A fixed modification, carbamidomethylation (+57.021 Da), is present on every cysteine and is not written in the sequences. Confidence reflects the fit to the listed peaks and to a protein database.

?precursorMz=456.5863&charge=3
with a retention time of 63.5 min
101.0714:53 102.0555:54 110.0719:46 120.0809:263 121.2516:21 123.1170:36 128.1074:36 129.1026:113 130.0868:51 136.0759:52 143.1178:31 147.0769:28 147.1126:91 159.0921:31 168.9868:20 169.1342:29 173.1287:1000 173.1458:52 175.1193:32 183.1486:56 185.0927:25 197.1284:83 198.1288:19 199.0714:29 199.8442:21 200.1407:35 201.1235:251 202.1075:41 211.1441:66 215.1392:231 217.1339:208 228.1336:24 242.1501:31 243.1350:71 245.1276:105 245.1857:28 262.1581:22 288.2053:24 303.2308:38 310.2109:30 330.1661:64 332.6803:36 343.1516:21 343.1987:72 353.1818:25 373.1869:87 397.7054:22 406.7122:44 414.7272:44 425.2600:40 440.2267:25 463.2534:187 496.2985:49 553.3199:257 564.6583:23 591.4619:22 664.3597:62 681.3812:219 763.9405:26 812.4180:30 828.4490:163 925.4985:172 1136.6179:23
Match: SLELPFQGAHRL
Confidence in the match: 99%
Runners-up: none
PTMs: none
Molecular formula: C62H98N18O17
Calculated monoisotopic mass: 1366.7357 Da
Precursor mass error: +1.0 ppm
Share of listed intensity explained: 72%
Backbone bonds with an ion: 9 of 11
Protein's organism: Homo sapiens
Cleavage: one end was not made by the enzyme
Residues whose order the peaks leave open: S1-L2, R11-L12
Matched peaks: 288.21 [y2], 425.26 [y3], 496.30 [y4], 553.32 [y5], 681.38 [y6], 828.45 [y7], 414.73 [y7^2+], 925.50 [y8], 463.25 [y8^2+], 201.12 [b2], 330.17 [b3], 332.68 [y6-NH3^2+], 173.13 [a2], 183.15 [int. LP-CO], 211.14 [int. LP], 215.14 [int. LE-CO], 217.13 [int. PF-CO], 243.14 [int. LE], 245.13 [int. PF], 373.19 [int. PFQ], 101.07 [Imm-Q], 102.06 [Imm-E], 110.07 [Imm-H], 120.08 [Imm-F]

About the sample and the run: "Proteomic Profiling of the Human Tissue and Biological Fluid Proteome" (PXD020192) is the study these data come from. Sampled organism(s): Homo sapiens. Sample details: material: medulla oblongata; clinical group: normal. Enzymatic digestion was performed using trypsin. How were the spectra acquired? On Q Exactive HF, using HCD.